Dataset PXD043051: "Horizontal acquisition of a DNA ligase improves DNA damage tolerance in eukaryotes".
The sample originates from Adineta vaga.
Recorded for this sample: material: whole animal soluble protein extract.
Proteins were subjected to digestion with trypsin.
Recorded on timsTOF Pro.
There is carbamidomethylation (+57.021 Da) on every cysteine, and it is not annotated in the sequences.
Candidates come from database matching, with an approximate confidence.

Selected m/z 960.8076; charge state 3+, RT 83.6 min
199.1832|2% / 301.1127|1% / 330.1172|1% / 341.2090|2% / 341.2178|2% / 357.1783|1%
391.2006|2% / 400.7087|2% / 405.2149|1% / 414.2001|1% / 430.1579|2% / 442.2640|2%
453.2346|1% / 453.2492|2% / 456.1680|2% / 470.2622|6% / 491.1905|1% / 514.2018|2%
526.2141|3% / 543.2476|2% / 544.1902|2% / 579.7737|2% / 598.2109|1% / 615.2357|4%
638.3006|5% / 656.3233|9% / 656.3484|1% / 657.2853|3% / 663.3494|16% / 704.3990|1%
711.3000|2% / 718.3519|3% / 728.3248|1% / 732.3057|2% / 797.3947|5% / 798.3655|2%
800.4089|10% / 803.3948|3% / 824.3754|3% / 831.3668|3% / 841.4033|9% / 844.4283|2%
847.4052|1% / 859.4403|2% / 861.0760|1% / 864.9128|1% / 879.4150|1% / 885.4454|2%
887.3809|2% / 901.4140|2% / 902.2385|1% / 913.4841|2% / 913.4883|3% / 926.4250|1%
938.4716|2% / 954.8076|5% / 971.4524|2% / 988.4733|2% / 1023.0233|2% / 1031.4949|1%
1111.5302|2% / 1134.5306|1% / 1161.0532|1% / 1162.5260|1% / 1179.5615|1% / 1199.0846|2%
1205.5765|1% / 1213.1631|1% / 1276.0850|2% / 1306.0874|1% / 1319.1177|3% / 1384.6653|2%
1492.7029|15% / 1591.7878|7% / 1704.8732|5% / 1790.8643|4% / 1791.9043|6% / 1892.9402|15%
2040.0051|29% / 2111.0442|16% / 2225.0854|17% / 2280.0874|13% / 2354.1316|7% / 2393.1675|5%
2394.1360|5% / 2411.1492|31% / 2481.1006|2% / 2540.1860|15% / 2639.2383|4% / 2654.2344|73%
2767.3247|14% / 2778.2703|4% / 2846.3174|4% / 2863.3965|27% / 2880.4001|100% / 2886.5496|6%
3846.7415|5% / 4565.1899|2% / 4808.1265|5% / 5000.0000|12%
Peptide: LINEGENAFTSLVGTEEYIHPDLYR
Certainty: 99%
Mods: none
Monoisotopic mass: 2879.3978 Da
Matched intensity: 72%
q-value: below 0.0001
Assigned peaks: 2880.40: precursor; 2654.23: y(23); 2411.15: y(21); 2040.01: y(17); 2225.09: y(19); 663.35: y(5); 2111.04: y(18); 1892.94: y(16); 2540.19: y(22); 1492.70: y(12); 2767.32: y(24); 800.41: y(6); 656.32: b(6); 841.40: b(8); 1591.79: y(13); 2354.13: y(20); 470.26: b(4); 1791.90: y(15); 1704.87: y(14); 2393.17: y(21)-H2O; 954.81: precursor-H2O+++; 2394.14: y(21)-NH3; 1319.12: y(23)-NH3++; 913.49: y(7); 718.35: y(11)++; 824.38: b(8)-NH3; 988.47: b(9); 971.45: b(9)-NH3; 430.16: internal NEGE; 442.26: a(4); 844.43: y(14)-NH3++; 938.47: y(16)-NH3++; 341.22: b(3); 400.71: y(6)++; 199.18: a(2); 357.18: internal INE; 414.20: internal INEG; 453.23: b(4)-NH3; 301.11: internal NEG; 847.41: y(22)+++